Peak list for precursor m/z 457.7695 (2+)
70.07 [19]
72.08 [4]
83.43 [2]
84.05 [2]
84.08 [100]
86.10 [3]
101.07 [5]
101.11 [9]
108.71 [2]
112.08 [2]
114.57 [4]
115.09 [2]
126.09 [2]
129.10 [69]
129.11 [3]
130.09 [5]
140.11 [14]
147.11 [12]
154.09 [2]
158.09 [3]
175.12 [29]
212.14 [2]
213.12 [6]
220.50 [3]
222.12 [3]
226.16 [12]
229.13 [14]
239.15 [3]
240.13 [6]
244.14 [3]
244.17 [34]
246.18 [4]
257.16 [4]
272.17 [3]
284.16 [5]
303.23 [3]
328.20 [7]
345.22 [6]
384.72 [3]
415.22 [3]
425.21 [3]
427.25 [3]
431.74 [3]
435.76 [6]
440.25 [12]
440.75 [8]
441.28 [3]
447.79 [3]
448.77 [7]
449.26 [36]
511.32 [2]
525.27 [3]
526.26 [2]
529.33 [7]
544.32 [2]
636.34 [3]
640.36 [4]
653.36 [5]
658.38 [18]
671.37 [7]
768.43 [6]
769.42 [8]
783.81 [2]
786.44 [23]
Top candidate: KQEK(prop)TPK (0.90)
PTMs: propionylation on K4
Monoisotopic mass: 913.5233 Da
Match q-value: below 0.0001
Neutral mass: 913.524 Da
Order taken from the database: none
Peak assignments:
  70.07 imm. P
  84.05 imm. E-H2O
  84.08 imm. K-NH3
  101.07 imm. Q
  101.11 a1
  129.10 y1-H2O
  130.09 y1-NH3
  147.11 y1
  226.16 y2-H2O
  239.15 b2-H2O
  240.13 b2-NH3
  244.17 y2
  257.16 b2
  345.22 y3
  384.72 b6²⁺
  415.22 internal EK(prop)T
  448.77 prec-H2O²⁺
  449.26 prec-NH3²⁺
  511.32 y4-H2O
  529.33 y4
  640.36 y5-H2O
  653.36 b5-H2O
  658.38 y5
  671.37 b5
  768.43 b6
  769.42 y6-NH3
  786.44 y6

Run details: Sampled organism(s): Homo sapiens. Sample details: strain: U2OS; material: cells (histone gel bands from total extract). Proteolysis was carried out with trypsin. Mass spectrometer: Q Exactive HF. Fragmentation method: HCD.